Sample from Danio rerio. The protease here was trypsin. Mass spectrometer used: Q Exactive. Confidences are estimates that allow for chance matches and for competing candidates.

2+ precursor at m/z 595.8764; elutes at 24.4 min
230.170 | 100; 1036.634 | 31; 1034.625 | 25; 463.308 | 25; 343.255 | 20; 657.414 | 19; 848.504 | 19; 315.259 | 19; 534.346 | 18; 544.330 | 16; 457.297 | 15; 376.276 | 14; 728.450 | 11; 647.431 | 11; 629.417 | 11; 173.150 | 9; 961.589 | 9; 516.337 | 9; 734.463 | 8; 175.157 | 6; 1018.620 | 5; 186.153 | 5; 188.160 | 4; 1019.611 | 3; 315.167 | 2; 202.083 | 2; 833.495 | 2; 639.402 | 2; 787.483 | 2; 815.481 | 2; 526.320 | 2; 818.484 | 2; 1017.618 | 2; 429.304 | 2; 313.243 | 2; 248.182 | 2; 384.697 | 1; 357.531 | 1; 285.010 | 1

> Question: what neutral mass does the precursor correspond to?
Applying (m/z − 1.00728) × 2 yields 1189.738 Da.

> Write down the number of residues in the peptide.
The peptide is 7 residues long.

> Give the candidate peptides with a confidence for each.
#1 [TMT6plex]-INSLASK[TMT6plex], 0.99

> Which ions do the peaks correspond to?
ion	m/z
y1 +K[TMT6plex]	376.276
y2 +S	463.308
y3 +A	534.346
y4 +L	647.431
y5 +S	734.463
y6 +N	848.504
b1 +[TMT6plex]-I	343.255
b2 +N	457.297
b3 +S	544.330
b4 +L	657.414
b5 +A	728.450
b6 +S	815.481
y4-H2O	629.417
b3-H2O	526.320
b4-H2O	639.402
a1	315.259
a2	429.304
a3	516.337
a6	787.483
int NS	202.083
int NSL	315.167
intact tag	230.170

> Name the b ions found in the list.
b1, b2, b3, b4, b5 and b6.

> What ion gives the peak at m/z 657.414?
The peak at m/z 657.414 comes from b4, that is, the first 4 residues (INSL), charge 1+.

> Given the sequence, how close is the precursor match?
m/z calculated: 595.8791. Resulting error: -4.5 ppm.

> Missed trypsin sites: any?
Missed cleavages: none.